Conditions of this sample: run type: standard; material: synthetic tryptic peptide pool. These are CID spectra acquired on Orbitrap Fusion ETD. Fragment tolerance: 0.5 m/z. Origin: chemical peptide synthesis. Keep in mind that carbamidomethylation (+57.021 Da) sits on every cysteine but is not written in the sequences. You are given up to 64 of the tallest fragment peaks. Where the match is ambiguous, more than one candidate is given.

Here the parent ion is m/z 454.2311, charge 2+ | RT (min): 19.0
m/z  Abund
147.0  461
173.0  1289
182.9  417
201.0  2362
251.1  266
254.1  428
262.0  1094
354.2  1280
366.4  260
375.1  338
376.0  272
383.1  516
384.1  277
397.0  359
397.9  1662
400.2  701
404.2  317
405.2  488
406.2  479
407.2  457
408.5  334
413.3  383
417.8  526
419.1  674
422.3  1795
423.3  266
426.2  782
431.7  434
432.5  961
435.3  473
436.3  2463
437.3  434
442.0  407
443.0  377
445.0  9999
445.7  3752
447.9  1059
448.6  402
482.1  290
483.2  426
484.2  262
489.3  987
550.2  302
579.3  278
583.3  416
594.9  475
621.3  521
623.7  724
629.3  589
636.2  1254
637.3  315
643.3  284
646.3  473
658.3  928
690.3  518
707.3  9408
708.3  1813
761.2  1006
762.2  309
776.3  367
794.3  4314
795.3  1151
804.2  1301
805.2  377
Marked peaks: y1 = 147.0; y2 = 262.0; y3 = 375.1; y4 = 489.3; y5 = 636.2; y6 = 707.3; y6²⁺ = 354.2; y7 = 794.3; y7²⁺ = 397.9; b2 = 201.0; b4 = 419.1; b6 = 646.3; b7 = 761.2; y6-NH3 = 690.3; y7-H2O = 776.3; b2-H2O = 182.9; b3-H2O = 254.1; b6-NH3 = 629.3; a2 = 173.0; precursor-H2O²⁺ = 445.0; y5 13C = 637.3; y6 13C = 708.3; b7 13C = 762.2; y7 13C = 795.3
Hits:
* LSAM(+15.99)NLDK	99%
Mods: oxidation on M4
Molecular formula: C37H66N10O14S
Mass error: -0.5 ppm
Matched intensity: 62%
Backbone bonds with an ion: 7 of 7
Measured neutral mass: 906.448 Da
Residues whose order the peaks leave open: none